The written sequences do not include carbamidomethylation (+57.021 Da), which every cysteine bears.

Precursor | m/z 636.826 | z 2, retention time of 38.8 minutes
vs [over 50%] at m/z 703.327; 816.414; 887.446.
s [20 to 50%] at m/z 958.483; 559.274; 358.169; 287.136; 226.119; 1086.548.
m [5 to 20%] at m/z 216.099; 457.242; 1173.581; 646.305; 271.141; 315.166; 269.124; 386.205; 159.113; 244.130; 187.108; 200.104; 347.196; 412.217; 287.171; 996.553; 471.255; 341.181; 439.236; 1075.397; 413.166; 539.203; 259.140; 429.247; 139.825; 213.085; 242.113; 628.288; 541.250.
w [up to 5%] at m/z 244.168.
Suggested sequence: VSGAAAIGSPDAEK
Match confidence: 99%
Formula: C53H89N15O21 | Share of listed intensity explained: 83% | Cleavages seen: 10 of 13 | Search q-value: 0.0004 | Stretches of unproven order: P10-D11, A12-K14
Labelled peaks:
  159.11 a2
  187.11 b2
  200.10 int(GAA)
  216.10 int(SGA)
  226.12 b3-H2O
  242.11 int(GSP)
  244.13 b3
  271.14 int(GAAA)
  287.14 int(SGAA)
  287.17 a4
  315.17 b4
  347.20 y3
  386.21 b5
  413.17 int(PDAE)
  429.25 a6
  439.24 b6-H2O
  457.24 b6
  559.27 y5
  628.29 y6-H2O
  646.31 y6
  703.33 y7
  816.41 y8
  887.45 y9
  958.48 y10
  1086.55 y12
  1173.58 y13

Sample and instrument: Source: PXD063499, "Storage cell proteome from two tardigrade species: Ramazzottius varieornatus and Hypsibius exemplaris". Species listed for the study: Ramazzottius varieornatus and Hypsibius exemplaris. Sample details: material: storage cells; treatment: starved 48 h. The digestion used trypsin. Mass spectrometer Orbitrap Exploris 480, fragmentation HCD.